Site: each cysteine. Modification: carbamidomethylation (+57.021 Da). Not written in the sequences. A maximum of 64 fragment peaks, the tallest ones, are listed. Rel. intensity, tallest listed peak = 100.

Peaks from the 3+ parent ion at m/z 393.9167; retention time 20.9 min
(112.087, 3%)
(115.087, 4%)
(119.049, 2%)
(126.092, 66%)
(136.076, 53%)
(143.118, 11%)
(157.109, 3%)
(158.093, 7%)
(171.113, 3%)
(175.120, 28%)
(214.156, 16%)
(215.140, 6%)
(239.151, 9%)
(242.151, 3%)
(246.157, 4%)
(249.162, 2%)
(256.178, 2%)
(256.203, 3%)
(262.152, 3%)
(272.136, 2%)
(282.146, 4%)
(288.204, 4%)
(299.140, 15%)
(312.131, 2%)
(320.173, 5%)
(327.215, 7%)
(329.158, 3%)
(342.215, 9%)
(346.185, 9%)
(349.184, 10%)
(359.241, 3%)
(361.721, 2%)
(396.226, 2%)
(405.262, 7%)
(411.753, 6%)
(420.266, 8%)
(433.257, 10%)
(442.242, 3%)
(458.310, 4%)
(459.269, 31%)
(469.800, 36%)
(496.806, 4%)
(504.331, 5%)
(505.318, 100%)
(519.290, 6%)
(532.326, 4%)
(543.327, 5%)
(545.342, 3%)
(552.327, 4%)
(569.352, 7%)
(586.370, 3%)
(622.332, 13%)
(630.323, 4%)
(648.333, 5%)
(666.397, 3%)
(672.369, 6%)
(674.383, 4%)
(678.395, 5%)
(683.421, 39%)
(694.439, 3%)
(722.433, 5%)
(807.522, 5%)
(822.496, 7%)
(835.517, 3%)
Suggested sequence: K(ac)AVRPQK(ac)LR
Est. probability: 90%
Formula: C52H94N18O13 | Theoretical neutral mass: 1178.7248 Da | Precursor error: +3.0 ppm | Share of listed intensity explained: 60% | Cleavages seen: 8 of 8 | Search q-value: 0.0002 | Source protein: Large ribosomal subunit protein eL6B (RPL6B, P05739) | Species: Saccharomyces cerevisiae
Peak identities: {"505.32": "y8 2+", "126.09": "imm(K(ac)-NH3)", "683.42": "y5", "469.80": "y7 2+", "175.12": "y1", "214.16": "a2", "143.12": "a1", "342.22": "y5 2+", "420.27": "y6 2+", "327.22": "internal-AVR", "158.09": "y1-NH3", "822.50": "y6-NH3", "411.75": "y6-NH3 2+", "722.43": "b6", "496.81": "y8-NH3 2+", "552.33": "internal-RPQK(ac)", "288.20": "y2", "458.31": "y3", "242.15": "b2", "586.37": "y4", "666.40": "y5-NH3", "171.11": "b3 2+", "112.09": "imm(R-NH3)", "157.11": "y1-H2O", "694.44": "a6", "396.23": "internal-PQK(ac)", "361.72": "b6 2+", "256.18": "internal-VR", "249.16": "b4 2+"}

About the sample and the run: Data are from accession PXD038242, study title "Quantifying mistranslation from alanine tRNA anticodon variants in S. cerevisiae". Sample from Saccharomyces cerevisiae. Sample conditions: material: cells; medium: medium lacking leucine and uracil. Digest: trypsin. Which instrument and fragmentation? Orbitrap Eclipse and HCD.